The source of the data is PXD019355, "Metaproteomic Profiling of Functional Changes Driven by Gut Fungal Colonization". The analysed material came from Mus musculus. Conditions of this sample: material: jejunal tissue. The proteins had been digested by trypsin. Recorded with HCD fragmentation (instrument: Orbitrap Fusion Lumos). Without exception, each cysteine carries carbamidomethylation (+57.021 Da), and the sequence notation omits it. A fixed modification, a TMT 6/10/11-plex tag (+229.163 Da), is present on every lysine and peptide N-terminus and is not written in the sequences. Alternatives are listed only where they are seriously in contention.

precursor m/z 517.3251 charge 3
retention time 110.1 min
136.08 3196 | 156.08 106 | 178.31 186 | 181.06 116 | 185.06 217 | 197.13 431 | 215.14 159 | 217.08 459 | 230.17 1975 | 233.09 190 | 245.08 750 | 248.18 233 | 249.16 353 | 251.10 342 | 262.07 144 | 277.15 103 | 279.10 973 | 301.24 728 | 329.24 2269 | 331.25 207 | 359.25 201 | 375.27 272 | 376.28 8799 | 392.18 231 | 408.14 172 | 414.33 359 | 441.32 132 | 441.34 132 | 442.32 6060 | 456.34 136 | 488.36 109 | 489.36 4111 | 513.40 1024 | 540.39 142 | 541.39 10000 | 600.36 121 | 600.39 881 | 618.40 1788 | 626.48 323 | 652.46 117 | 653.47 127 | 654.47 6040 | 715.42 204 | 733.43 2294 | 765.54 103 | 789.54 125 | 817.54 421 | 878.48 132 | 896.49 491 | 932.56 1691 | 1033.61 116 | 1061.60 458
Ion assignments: y1 +K = 376.28; y2 +I = 489.36; y3 +E = 618.40; y4 +D = 733.43; y5 +Y = 896.49; b1 +V = 329.24; b2 +L = 442.32; b3 +V = 541.39; b4 +L = 654.47; b5 +Y = 817.54; b6 +D = 932.56; b7 +E = 1061.60; y1-NH3 = 359.25; y3-H2O = 600.39; y4-H2O = 715.42; y5-H2O = 878.48; a1 = 301.24; a2 = 414.33; a3 = 513.40; a4 = 626.48; a5 = 789.54; a7 = 1033.61; internal DE-CO = 217.08; internal DE = 245.08; internal LY-CO = 249.16; internal YD-CO = 251.10; internal LY = 277.15; internal YD = 279.10; internal LYD = 392.18; internal YDE = 408.14; immonium Y = 136.08; intact tag = 230.17
Sequences that fit:
* VLVLYDEIK 99%
Mods: only the fixed ones; Chemical formula: C68[13C]8H126N12[15N]2O19; Calculated monoisotopic mass: 1548.9533 Da; Mass error: +0.1 ppm; Bonds covered: 8 of 8; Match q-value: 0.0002; Neutral mass: 1548.953 Da; Specificity: one end was not made by the enzyme